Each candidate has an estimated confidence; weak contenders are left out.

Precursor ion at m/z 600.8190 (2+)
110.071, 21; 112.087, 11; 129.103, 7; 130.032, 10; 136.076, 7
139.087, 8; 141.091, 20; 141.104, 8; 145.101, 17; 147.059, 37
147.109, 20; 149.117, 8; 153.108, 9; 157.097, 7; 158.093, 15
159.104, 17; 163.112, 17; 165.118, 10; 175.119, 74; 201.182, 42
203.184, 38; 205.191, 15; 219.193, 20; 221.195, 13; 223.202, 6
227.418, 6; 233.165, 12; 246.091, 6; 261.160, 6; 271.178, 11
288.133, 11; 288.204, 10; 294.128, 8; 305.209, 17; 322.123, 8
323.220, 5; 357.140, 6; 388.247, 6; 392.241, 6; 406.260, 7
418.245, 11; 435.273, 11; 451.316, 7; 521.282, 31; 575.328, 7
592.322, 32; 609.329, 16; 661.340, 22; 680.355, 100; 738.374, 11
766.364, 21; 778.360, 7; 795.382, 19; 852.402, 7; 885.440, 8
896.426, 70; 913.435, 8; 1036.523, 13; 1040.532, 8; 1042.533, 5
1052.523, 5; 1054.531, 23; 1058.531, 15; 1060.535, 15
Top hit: [iTRAQ8plex]-TDAC[Propionamide]FIR
Match confidence: 0.90
Mods: an iTRAQ 8-plex tag on the N-terminus and propionamide on C4; Formula: C45[13C]7H85N14[15N]O15S; Theoretical neutral mass: 1199.6275 Da; Precursor mass error: -3.4 ppm; Intensity explained: 38%; Bond coverage: 6 of 6; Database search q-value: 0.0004; From protein: 26S proteasome regulatory subunit 7 (PSMC2, A0A8C2XU47); Observed mass: 1199.623 Da
Fragment ions: 680.355 = y5, 175.119 = y1, 592.322 = b3, 521.282 = b2, 766.364 = b4, 795.382 = y6, 609.329 = y4, 158.093 = y1-NH3, 738.374 = a4, 112.087 = R-NH3 immonium, 435.273 = y3, 418.245 = y3-NH3, 271.178 = y2-NH3, 288.204 = y2, 885.440 = a5, 913.435 = b5, 406.260 = b1, 778.360 = y6-NH3

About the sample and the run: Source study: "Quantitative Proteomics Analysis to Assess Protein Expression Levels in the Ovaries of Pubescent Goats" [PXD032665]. The sample comes from Capra hircus. Conditions of this sample: strain: Anhui white goat; material: ovary; itraq mix: prepubertal and pubertal ovaries. The protease used was trypsin. Acquired on Q Exactive HF.